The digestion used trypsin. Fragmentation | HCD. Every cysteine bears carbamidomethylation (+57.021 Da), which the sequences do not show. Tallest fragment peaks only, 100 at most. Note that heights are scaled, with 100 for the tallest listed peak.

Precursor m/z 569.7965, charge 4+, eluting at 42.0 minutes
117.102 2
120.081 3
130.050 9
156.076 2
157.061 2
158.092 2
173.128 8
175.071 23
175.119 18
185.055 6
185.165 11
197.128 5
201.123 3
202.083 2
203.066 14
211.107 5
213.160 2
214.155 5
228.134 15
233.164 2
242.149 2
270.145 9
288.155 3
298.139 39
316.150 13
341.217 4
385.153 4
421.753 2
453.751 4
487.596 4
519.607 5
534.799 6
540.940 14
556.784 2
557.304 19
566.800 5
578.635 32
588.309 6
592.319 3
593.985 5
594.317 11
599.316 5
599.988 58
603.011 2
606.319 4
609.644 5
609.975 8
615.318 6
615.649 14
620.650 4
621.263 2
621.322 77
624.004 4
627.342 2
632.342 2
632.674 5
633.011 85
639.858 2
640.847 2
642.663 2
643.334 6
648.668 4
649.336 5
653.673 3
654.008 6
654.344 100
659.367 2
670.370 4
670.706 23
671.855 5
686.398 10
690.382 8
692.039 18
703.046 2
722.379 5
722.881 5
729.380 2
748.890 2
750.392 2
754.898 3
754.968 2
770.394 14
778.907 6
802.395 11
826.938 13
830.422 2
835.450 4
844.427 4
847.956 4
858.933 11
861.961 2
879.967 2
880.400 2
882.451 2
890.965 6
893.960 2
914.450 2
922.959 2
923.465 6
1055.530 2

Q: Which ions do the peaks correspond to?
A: y1 = 175.12 | y6 = 750.39 | y7++ = 453.75 | y9++ = 566.80 | y12+++ = 487.60 | y13+++ = 540.94 | y14+++ = 578.64 | y16+++ = 654.34 | y17+++ = 692.04 | b2 = 203.07 | b3 = 316.15 | b11++ = 621.32 | y1-NH3 = 158.09 | y6-CH4SO = 686.40 | y7-CH4SO++ = 421.75 | y9-CH4SO++ = 534.80 | y11-NH3++ = 671.86 | y12-NH3++ = 722.38 | y13-NH3++ = 802.40 | y14-NH3++ = 858.93 | y15-NH3++ = 922.96 | b2-H2O = 185.06 | b3-H2O = 298.14 | a2 = 175.07 | a3 = 288.16 | SI-CO internal = 173.13 | IV-CO internal = 185.17 | SI internal = 201.12 | IV internal = 213.16 | QL-CO internal = 214.16 | VQ internal = 228.13 | QL internal = 242.15 | IVQ internal = 341.22 | F immonium = 120.08 | y12-NH3++ iso1 = 722.88

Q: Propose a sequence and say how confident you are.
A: DSIVQLCTARPERPM(+15.99)AFLR (0.99)